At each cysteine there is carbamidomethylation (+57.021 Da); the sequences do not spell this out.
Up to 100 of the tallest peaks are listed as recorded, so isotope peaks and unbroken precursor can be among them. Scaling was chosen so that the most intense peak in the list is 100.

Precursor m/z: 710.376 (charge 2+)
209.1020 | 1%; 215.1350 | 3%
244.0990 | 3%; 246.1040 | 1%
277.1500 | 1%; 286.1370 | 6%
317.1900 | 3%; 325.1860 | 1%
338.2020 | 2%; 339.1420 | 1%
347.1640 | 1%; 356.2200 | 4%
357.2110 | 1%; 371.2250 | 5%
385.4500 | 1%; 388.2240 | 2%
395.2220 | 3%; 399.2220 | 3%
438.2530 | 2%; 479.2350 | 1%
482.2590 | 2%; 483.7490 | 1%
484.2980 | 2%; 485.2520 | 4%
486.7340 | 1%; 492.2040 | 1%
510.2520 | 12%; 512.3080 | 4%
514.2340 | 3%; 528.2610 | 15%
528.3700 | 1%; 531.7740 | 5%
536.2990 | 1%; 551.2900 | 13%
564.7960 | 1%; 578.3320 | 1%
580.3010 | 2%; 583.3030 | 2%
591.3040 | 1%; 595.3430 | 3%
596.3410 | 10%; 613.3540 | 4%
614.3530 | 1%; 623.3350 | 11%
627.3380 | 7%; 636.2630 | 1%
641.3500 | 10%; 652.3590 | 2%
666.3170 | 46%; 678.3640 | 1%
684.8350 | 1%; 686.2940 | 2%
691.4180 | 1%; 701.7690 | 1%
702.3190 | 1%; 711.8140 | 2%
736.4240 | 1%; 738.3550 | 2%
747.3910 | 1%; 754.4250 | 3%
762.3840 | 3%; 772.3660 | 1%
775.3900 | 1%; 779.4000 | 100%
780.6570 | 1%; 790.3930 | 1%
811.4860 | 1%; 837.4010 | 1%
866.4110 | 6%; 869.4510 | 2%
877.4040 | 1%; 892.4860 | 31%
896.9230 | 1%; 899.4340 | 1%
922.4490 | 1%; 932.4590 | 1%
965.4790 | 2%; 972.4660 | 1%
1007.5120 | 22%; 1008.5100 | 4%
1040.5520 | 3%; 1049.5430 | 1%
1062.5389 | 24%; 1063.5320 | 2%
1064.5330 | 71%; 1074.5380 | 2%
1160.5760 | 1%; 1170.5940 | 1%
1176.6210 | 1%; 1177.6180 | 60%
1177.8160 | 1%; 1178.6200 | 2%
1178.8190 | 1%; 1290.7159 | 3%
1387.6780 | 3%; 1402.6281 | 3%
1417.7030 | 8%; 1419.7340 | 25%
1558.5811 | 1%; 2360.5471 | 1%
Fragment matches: y3 (317.1900), y4 (388.2240), y5 (551.2900), y6 (666.3170), y7 (779.4000), y8 (892.4860), y9 (1007.5120), y10 (1064.5330), y11 (1177.6180), y12 (1290.7159), b3 (356.2200), b5 (528.2610), b6 (641.3500), b7 (754.4250), b8 (869.4510), y7-17 (762.3840), y11-17 (1160.5760), y11-18^2 (580.3010), b3-18 (338.2020), b4-18 (395.2220), b5-18 (510.2520), b6-18 (623.3350), b7-18 (736.4240), a2 (215.1350), a6 (613.3540), parent (1419.7340), int. LGD (286.1370), int. ILGD (399.2220), a6 isotope (614.3530), y9 isotope (1008.5100), y11 isotope (1178.6200)
Peptide call: EILGDIIDYAAAR 0.99
Modifications: none; Molecular formula: C63H102N16O21; Explained intensity: 75%; Bonds covered: 10 of 12; Protein: Beta-hexosaminidase (PDIGIT_LOCUS11909, A0A9W4UMM9); Location: 257-269; Observed mass: 1418.737 Da; Stretches of unproven order: A11-R13
Likely also present: DQIPVQMLFGDR (2+, m/z 709.85): y3 (347.1640), y6 (738.3550), y7 (866.4110), y8 (965.4790), y9 (1062.5389)

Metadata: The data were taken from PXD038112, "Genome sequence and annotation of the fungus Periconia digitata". Sampled organism(s): Periconia digitata. Sample details: strain: Y3 (CNCM I-4278); material: mycelium. Digest: trypsin. The instrument used was timsTOF Pro.